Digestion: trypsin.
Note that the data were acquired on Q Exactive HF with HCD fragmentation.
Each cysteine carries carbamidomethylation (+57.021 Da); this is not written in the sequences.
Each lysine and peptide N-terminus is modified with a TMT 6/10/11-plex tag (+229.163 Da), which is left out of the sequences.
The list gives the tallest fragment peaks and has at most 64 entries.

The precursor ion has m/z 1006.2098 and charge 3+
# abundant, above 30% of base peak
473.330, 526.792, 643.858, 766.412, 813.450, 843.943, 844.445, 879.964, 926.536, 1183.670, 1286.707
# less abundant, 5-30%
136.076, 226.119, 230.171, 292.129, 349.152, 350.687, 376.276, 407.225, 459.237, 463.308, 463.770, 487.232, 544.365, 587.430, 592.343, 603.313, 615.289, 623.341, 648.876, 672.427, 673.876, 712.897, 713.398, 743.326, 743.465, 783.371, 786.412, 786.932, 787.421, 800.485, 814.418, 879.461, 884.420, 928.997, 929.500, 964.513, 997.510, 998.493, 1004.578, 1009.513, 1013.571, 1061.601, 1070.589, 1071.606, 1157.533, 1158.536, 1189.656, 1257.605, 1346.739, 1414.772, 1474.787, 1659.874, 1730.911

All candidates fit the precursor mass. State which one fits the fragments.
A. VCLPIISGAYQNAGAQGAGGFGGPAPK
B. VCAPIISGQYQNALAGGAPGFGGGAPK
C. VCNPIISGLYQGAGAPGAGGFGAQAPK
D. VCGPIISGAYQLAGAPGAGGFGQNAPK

C. Number of matched b and y ions: 3 for A, 3 for B, 22 for C and 4 for D.

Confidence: 99%
Fragment ions:
m/z 376.276: y1 +K
m/z 473.330: y2 +P
m/z 544.365: y3 +A
m/z 672.427: y4 +Q
m/z 743.465: y5 +A
m/z 800.485: y6 +G
m/z 1004.578: y8 +GF
m/z 1061.601: y9 +G
m/z 1189.656: y11 +GA
m/z 1286.707: y12 +P
m/z 643.858: y12^2
m/z 1414.772: y14 +GA
m/z 603.313: b3 +VCN
m/z 813.450: b5 +PI
m/z 926.536: b6 +I
m/z 1013.571: b7 +S
m/z 1070.589: b8 +G
m/z 1183.670: b9 +L
m/z 1346.739: b10 +Y
m/z 1474.787: b11 +Q
m/z 1659.874: b14 +GAG
m/z 1730.911: b15 +A
m/z 226.119: GAP internal
m/z 292.129: YQ internal
m/z 349.152: YQG internal
m/z 487.232: PGAGGF internal
m/z 136.076: imm. Y
m/z 230.171: tag ion
Probable co-eluting peptide: KPESFFTEFDAVCLTCCSK (3+), giving y2 463.308, y3 623.341, y4 783.371, y5 884.420, y6 997.510, y7 1157.533